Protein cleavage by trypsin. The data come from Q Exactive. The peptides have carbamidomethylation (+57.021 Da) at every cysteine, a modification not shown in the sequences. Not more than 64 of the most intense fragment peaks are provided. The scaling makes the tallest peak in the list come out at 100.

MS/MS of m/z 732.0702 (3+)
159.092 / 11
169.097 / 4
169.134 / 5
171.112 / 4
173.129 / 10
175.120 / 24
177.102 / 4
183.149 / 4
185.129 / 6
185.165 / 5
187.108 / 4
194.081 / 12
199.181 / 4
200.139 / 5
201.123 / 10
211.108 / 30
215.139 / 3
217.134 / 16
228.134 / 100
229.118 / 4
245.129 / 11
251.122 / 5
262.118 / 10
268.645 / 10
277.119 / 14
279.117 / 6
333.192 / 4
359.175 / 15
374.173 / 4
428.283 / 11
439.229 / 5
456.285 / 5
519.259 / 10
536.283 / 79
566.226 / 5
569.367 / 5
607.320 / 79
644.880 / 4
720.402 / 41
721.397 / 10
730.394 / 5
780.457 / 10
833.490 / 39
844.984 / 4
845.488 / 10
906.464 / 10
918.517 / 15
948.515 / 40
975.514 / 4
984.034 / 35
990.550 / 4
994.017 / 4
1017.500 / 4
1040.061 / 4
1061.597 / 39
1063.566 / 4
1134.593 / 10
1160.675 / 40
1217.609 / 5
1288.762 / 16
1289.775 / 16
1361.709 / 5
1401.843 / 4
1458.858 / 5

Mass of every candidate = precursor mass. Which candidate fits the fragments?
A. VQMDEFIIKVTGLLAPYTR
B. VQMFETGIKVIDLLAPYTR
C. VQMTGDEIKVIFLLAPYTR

Best fit: B

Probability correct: 99%
Ion assignments:
- y1 +R, 175.12
- y3 +YT, 439.23
- y4 +P, 536.28
- y4 2+, 268.65
- y5 +A, 607.32
- y6 +L, 720.40
- y7 +L, 833.49
- y8 +D, 948.52
- y9 +I, 1061.60
- y10 +V, 1160.68
- y11 +K, 1288.76
- y11 2+, 644.88
- y12 +I, 1401.84
- y13 +G, 1458.86
- y14 2+ +T, 780.46
- y15 2+ +E, 844.98
- y16 2+ +F, 918.52
- y17 2+ +M, 984.03
- b2 +VQ, 228.13
- b3 +M, 359.18
- b12, 1361.71
- y4-NH3, 519.26
- y17-NH3 2+, 975.51
- b2-NH3, 211.11
- b9-NH3, 1017.50
- a2, 200.14
- internal-AP, 169.10
- internal-GI, 171.11
- internal-LA, 185.13
- internal-ID-CO, 201.12
- internal-ID, 229.12
- internal-MF-CO, 251.12
- internal-FE, 277.12
- internal-MF, 279.12
- internal-KVID, 456.29
- y11 13C, 1289.78